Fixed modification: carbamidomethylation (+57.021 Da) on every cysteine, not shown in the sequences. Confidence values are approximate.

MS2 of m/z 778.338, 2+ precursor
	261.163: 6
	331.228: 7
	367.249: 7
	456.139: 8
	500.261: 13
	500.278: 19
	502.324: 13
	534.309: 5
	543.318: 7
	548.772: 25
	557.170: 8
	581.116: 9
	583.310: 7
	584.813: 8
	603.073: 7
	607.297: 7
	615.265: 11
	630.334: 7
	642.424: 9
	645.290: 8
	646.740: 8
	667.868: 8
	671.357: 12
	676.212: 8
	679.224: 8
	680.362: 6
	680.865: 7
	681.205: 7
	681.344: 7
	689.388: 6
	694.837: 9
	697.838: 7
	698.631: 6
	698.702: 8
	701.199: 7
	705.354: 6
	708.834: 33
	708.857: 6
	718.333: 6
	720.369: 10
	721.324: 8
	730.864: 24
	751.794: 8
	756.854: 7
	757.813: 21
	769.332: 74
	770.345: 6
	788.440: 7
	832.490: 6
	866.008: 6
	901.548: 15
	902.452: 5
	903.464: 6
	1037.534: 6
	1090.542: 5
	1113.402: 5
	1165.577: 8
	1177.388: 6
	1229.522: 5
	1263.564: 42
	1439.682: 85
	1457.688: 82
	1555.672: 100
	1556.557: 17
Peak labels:
y_8^2: 500.261
b_4: 557.170
p-H2O^2: 769.332
y_8-H3PO4: 901.548
y_7: 902.452
y_10-H3PO4: 1165.577
y_10: 1263.564
p: 1555.672
Putative peptide: EYPS[+79.9663]PPPS[+79.9663]PLRR
Conf.: 0.50
Next best: EY[+79.9663]PSPPPS[+79.9663]PLRR (0.40)
Too few site-determining ions to place the modification firmly.

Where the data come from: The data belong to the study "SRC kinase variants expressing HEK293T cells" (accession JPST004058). The sample derives from Homo sapiens. Enzyme: trypsin.